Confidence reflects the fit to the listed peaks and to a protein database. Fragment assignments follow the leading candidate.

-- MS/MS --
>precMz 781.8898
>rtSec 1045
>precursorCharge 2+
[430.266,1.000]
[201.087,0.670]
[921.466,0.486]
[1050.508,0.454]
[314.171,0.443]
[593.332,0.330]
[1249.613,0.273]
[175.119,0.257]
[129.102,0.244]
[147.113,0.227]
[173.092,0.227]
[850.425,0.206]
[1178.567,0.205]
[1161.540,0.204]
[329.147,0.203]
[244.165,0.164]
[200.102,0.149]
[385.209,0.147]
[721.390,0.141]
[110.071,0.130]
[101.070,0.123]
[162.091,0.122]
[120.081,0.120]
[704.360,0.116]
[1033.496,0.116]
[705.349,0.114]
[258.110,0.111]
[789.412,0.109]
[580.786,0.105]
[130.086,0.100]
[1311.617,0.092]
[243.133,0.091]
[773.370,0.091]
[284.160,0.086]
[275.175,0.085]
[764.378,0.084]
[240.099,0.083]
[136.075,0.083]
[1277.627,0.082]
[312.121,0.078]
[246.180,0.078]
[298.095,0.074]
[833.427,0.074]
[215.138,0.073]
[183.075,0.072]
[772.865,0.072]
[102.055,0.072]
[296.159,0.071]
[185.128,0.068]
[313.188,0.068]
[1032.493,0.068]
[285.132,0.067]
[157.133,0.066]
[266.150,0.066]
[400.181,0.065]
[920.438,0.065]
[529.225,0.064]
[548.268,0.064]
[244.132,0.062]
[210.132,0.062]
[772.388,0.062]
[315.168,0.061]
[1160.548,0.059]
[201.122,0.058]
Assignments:
mz,ion
101.070,immonium Q
102.055,immonium E
129.102,y1-H2O
130.086,y1-NH3
136.075,immonium Y
147.113,y1
157.133,int. IA-CO
173.092,a2
183.075,b2-H2O
185.128,int. IA
200.102,int. AQ
201.087,b2
215.138,int. EI-CO
240.099,int. QE-H2O
243.133,int. EI
246.180,y2
258.110,int. QE
266.150,int. PSV-H2O
284.160,int. PSV
296.159,b3-H2O
313.188,int. IAQ
314.171,b3
329.147,int. AQE
385.209,b4
400.181,int. AQEA
430.266,y4
580.786,y10-H2O++
593.332,y5
704.360,y6-NH3
721.390,y6
773.370,precursor-NH3++
850.425,y7
921.466,y8
1032.493,y9-H2O
1033.496,y9-NH3
1050.508,y9
1160.548,y10-H2O
1161.540,y10-NH3
1178.567,y10
1249.613,y11
Match: AEIAQEAEQYPSVK (confident)
Modified residues: none
Chemical formula: C68H107N17O25
Calculated monoisotopic mass: 1561.7624 Da
Explained intensity: 77%
Bond coverage: 11 of 13
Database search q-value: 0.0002
Measured neutral mass: 1561.765 Da
Residues the ladder does not order: A1-E2, P11-S12

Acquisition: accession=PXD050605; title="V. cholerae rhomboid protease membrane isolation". The origin of the sample is Vibrio cholerae O1 biovar El Tor str. N16961. Membrane fractions of Vibrio cholerae wild type, a glpG deletion mutant and an rssP insertion mutant were compared by label-free proteomics. The aim was to find proteins that need the rhomboid proteases GlpG or RssP for membrane localization. Conditions of this sample: strain: N16961; material: membrane fraction; fraction: gel band 10. Proteins were subjected to digestion with trypsin. The instrument used was Orbitrap Fusion Lumos.